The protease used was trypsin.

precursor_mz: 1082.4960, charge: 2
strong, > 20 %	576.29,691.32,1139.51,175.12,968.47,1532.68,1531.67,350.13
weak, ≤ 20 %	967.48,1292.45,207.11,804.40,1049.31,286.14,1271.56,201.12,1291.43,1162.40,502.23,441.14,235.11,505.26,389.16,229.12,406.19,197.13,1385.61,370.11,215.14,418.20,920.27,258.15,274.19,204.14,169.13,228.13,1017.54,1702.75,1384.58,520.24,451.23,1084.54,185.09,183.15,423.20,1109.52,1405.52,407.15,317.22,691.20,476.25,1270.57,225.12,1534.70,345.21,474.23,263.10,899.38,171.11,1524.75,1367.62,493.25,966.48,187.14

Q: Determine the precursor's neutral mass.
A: 2162.977 Da, found by subtracting 1.00728 from the m/z and multiplying the difference by 2.

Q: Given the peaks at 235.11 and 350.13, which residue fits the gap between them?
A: The gap amounts to 115.02; the matching residue is aspartate (D) at residue mass 115.03.

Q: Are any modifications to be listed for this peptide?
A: Yes - deamidation on N14 and carbamidomethylation on C17.

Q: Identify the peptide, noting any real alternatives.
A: SFDLGIFNMGDYIN[Deamidated]AVC[Carbamidomethyl]AR
Reliability: 99%

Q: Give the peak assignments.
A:
y5: 576.29
y6: 691.32
y10: 1139.51
y1: 175.12
y13 M+1: 1532.68
y13: 1531.67
b3: 350.13
y8: 967.48
a2: 207.11
y7: 804.40
DLG internal: 286.14
DL-CO internal: 201.12
b5-H2O: 502.23
b2: 235.11
y4: 505.26
y3-NH3: 389.16
DL internal: 229.12
y3: 406.19
y12: 1384.58
b5: 520.24
y11: 1270.57
FD internal: 263.10
LG internal: 171.11